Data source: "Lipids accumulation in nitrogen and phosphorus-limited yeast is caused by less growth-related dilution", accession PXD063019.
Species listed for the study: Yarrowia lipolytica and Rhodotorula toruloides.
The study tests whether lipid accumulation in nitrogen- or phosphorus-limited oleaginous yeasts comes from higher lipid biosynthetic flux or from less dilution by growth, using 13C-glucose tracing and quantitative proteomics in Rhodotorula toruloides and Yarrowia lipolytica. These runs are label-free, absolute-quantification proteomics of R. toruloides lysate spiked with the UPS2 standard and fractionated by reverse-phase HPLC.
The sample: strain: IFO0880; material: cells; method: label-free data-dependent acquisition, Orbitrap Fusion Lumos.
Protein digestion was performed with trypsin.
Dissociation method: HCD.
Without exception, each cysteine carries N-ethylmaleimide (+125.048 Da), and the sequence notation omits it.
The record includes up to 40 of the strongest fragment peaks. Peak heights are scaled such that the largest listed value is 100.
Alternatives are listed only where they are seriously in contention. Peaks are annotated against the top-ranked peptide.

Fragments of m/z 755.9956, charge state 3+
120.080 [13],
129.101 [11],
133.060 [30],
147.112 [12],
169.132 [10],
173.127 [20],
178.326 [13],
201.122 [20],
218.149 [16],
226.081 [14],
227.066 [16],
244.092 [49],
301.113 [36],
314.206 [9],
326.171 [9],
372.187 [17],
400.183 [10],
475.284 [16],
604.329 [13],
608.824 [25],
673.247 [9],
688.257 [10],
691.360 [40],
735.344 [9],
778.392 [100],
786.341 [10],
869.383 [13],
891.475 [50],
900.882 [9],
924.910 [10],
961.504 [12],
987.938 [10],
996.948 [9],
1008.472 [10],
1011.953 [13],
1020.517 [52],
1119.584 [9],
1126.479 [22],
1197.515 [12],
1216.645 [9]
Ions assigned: imm(F) (120.080); y1-H2O (129.101); y1 (147.112); y2-NH3 (201.122); y2 (218.149); b2-H2O (226.081); b2-NH3 (227.066); b2 (244.092); b3 (301.113); internal PVE (326.171); a4 (372.187); b4 (400.183); y5 (475.284); y6 (604.329); y12++ (608.824); y7 (691.360); y8 (778.392); y9 (891.475); y19++ (1011.953); y10 (1020.517); y11 (1119.584); y12 (1216.645)
Candidates, best first:
1. DQGVEFFSSPVELSSEGTVAK, carrying an iron(III) ion in place of three protons (+52.911 Da) at an undetermined site: strong, 90%
Observed mass: 2264.965 Da